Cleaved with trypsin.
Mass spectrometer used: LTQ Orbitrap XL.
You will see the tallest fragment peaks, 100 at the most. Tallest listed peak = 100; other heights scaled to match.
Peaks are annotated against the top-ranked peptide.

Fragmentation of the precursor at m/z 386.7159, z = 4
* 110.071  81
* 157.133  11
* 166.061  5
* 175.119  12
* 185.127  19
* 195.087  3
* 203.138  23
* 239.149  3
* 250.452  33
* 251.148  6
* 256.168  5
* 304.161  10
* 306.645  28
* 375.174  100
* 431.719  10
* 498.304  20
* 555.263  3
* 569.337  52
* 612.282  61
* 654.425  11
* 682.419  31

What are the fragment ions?
y1 (175.119), y2 (304.161), y5 (555.263), y6 (612.282), y6++ (306.645), y7++ (375.174), y7+++ (250.452), y8++ (431.719), b4 (498.304), b5 (569.337), b6 (682.419), b2-NH3 (239.149), a6 (654.425), int. AI-CO (157.133), int. AI (185.127), int. HG (195.087), int. IH (251.148), H immonium (110.071)

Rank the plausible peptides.
VRLEAIIHGGGHER
Probability: 0.99

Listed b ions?
b4, b5 and b6.

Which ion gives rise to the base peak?
m/z 375.174 corresponds to y7++, i.e. the last 7 residues (HGGGHER), charge 2+.